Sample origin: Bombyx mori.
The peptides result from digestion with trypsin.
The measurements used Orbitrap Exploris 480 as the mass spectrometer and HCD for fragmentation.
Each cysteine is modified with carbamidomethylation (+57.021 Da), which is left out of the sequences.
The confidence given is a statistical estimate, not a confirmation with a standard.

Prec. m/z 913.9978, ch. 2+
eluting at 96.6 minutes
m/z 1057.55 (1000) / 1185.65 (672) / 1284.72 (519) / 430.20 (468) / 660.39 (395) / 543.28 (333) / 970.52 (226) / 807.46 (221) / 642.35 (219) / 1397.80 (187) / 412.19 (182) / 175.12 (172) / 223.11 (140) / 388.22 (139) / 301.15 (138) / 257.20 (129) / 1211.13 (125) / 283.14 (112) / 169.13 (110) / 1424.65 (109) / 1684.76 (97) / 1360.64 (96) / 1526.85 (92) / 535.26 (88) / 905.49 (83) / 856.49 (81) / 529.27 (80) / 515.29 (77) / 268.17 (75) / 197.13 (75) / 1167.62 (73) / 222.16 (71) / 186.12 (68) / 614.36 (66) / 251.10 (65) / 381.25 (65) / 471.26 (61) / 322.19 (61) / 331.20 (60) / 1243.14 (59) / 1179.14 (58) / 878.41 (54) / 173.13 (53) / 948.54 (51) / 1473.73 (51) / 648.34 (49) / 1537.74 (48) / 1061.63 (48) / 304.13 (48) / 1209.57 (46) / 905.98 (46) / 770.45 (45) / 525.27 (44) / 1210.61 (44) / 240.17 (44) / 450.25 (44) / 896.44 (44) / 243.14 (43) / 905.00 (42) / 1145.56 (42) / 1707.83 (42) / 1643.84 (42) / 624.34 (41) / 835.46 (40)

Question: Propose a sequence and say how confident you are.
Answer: DGKEIVKSYFPIQFR
Conf.: 99%

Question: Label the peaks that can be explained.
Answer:
175.12  y1+ +R
322.19  y2+ +F
450.25  y3+ +Q
660.39  y5+ +PI
807.46  y6+ +F
970.52  y7+ +Y
1057.55  y8+ +S
1185.65  y9+ +K
1284.72  y10+ +V
1397.80  y11+ +I
1526.85  y12+ +E
856.49  y14++ +GK
301.15  b3+ +DGK
430.20  b4+ +E
543.28  b5+ +I
642.35  b6+ +V
770.45  b7+ +K
1167.62  b10+ +SYF
283.14  b3-H2O+
412.19  b4-H2O+
525.27  b5-H2O+
624.34  b6-H2O+
515.29  a5+
614.36  a6+
905.00  prec-H2O++
905.49  prec-NH3++
186.12  int(GK)
223.11  int(SY-CO)
243.14  int(EI)
251.10  int(SY)

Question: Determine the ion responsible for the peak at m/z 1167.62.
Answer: For m/z 1167.62, the assignment is b10+: the first 10 residues (DGKEIVKSYF), charge 1+.

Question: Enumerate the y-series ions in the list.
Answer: y1, y2, y3, y5, y6, y7, y8, y9, y10, y11, y12 and y14.